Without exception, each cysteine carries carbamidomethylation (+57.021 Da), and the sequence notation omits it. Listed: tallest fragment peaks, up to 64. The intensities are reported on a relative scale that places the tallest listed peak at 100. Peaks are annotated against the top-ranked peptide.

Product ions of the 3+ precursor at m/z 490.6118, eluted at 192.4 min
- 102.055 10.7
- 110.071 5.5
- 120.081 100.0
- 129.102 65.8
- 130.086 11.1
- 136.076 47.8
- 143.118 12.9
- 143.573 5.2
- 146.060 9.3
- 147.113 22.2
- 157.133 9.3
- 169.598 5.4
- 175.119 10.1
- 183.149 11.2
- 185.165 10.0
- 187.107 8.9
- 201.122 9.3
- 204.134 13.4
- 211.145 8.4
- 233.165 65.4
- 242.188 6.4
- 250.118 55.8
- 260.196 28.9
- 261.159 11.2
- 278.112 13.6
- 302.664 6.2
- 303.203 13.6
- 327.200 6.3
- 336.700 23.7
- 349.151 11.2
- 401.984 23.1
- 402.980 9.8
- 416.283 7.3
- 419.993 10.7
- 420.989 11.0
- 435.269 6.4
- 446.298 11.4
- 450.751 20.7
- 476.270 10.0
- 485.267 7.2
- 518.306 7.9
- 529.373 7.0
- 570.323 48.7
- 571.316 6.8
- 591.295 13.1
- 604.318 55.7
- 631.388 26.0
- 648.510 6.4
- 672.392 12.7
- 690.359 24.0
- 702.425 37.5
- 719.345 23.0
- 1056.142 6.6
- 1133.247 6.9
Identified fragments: 102.06 [immonium E], 129.10 [y1-H2O], 130.09 [y1-NH3], 147.11 [y1], 260.20 [y2], 450.75 [y8++], 476.27 [y4], 570.32 [b6], 591.30 [y5], 690.36 [y6]
First choice: KGLGDVPLVDSELK, good, 90%
Modifications: none; Chemical formula: C65H112N16O22; Calculated monoisotopic mass: 1468.8137 Da; Precursor error: -0.1 ppm; Bonds covered: 6 of 13; From protein: Coatomer subunit beta (TRIADDRAFT_22765, B3RRM9); Position in protein: 493-506

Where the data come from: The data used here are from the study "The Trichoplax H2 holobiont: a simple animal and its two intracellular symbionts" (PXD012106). The sample comes from Trichoplax sp. H2. Sample conditions: material: whole animals. Proteins were digested with trypsin. Instrument used: Q Exactive. Fragmentation used: HCD.